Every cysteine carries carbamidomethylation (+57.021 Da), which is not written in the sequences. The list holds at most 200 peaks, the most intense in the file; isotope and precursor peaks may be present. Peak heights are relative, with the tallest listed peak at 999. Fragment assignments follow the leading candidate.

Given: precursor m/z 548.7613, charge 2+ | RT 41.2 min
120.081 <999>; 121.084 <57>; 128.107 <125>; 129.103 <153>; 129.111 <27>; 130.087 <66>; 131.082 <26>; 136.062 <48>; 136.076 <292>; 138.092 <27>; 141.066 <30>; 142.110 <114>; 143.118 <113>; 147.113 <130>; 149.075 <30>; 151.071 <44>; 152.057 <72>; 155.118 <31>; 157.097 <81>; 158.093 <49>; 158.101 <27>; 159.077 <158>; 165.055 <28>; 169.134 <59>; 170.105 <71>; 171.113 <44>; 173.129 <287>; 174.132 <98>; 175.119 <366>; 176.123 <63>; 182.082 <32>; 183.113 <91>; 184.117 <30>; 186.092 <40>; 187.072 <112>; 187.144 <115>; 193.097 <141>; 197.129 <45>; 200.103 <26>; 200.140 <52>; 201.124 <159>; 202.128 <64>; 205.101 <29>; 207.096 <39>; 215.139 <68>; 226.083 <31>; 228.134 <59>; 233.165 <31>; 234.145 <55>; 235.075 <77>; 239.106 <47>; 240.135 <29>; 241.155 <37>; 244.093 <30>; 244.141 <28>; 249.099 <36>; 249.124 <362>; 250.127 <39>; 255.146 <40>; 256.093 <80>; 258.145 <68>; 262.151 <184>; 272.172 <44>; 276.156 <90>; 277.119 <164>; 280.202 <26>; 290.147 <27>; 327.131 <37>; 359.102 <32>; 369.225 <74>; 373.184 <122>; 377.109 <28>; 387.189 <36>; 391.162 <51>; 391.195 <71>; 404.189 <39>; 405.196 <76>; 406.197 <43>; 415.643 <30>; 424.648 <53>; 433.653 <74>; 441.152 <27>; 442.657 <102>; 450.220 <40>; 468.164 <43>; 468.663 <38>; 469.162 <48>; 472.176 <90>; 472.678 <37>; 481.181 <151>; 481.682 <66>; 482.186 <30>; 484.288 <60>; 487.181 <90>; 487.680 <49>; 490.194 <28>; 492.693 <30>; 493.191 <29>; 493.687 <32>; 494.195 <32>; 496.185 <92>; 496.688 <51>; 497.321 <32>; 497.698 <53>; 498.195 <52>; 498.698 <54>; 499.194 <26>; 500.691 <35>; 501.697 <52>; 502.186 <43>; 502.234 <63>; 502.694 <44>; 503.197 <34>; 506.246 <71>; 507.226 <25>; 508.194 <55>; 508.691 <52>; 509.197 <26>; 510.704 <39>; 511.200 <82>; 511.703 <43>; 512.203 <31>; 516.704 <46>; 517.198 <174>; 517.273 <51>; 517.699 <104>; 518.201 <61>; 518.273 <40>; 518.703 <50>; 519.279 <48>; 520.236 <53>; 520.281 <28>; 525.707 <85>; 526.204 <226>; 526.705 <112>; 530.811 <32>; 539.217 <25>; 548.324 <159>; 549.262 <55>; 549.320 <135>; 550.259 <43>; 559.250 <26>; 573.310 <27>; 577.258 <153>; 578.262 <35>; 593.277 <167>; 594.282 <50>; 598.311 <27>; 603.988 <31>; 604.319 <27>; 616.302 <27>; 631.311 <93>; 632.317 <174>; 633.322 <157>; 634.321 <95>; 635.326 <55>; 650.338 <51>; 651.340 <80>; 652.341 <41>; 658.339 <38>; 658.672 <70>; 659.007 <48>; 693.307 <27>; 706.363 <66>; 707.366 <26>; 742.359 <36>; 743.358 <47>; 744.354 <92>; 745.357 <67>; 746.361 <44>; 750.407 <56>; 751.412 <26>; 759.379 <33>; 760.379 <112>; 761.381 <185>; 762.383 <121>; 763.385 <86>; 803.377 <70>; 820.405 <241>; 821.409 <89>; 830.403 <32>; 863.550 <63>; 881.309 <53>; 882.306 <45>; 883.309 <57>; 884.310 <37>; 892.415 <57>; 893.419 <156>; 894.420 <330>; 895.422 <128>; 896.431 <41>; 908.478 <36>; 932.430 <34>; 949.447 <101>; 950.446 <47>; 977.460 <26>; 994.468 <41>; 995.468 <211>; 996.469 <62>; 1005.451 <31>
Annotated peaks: 120.081 is imm F; 121.084 is imm F M+1; 129.103 is y(1)-H2O; 130.087 is y(1)-NH3; 147.113 is y(1); 249.124 is a(2); 250.127 is a(2) M+1; 258.145 is y(2)-H2O; 276.156 is y(2); 277.119 is b(2); 387.189 is y(3)-H2O; 391.162 is b(3); 405.196 is y(3); 406.197 is y(3) M+1; 506.246 is y(4); 593.277 is y(5); 594.282 is y(5) M+1; 706.363 is y(6); 707.366 is y(6) M+1; 803.377 is y(7)-NH3; 820.405 is y(7); 821.409 is y(7) M+1; 932.430 is y(8)-NH3; 949.447 is y(8); 950.446 is y(8) M+1
Sequence: FENLSTEEK
Posterior probability: 0.99
Alternative assignments: none
Monoisotopic mass: 1095.5084 Da | Error: -0.3 ppm | Order not shown by the fragments: none

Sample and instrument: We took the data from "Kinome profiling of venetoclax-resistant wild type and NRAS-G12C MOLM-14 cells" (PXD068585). Source organism: Homo sapiens. Sample conditions: strain: MOLM-14; material: cells; genotype: NRAS G12C; extract: multiplexed kinase inhibitor bead enrichment. For digestion, trypsin was used. MS2 spectra: HCD, acquired on Q Exactive HF.